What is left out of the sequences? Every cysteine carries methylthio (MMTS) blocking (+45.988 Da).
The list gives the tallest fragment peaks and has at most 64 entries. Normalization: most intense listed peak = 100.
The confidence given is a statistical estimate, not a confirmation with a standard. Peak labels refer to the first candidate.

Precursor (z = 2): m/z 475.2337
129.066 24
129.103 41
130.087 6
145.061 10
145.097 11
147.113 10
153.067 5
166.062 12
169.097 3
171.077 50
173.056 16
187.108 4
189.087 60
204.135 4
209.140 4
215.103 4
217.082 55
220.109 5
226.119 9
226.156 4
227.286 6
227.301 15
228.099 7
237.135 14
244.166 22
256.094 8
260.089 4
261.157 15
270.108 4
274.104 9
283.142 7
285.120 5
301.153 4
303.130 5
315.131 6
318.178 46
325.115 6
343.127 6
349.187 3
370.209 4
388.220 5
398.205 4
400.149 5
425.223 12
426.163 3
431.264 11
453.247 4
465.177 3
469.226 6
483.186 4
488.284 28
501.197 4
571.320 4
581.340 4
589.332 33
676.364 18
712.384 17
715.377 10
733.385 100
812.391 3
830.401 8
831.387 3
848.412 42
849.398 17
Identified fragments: 147.11: y1 | 261.16: y2 | 318.18: y3 | 431.26: y4 | 488.28: y5 | 589.33: y6 | 676.36: y7 | 733.39: y8 | 848.41: y9 | 217.08: b2 | 274.10: b3 | 129.10: y1-H2O | 130.09: y1-NH3 | 301.15: y3-NH3 | 571.32: y6-H2O | 715.38: y8-H2O | 830.40: y9-H2O | 831.39: y9-NH3 | 256.09: b3-H2O | 343.13: b4-H2O | 501.20: b6-H2O | 189.09: a2 | 145.06: int GS | 173.06: int DG | 260.09: int DGS | 303.13: int GSTG
Top candidate: TDGSTGIGNK
Confidence in the match: almost certain, 99%
Close rivals: none
Modified residues: none; Formula: C37H64N12O17; Cleavages seen: 9 of 9; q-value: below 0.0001; From protein: Small ribosomal subunit protein RACK1y (RACK1B, Q9C4Z6); Position in protein: 282-291; Taxon: Arabidopsis thaliana; Stretches of unproven order: none

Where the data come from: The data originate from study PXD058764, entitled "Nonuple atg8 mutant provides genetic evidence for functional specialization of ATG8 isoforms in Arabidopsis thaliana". Organism(s): Arabidopsis thaliana. Cleavage enzyme: trypsin. Setup: Orbitrap Exploris 480, HCD.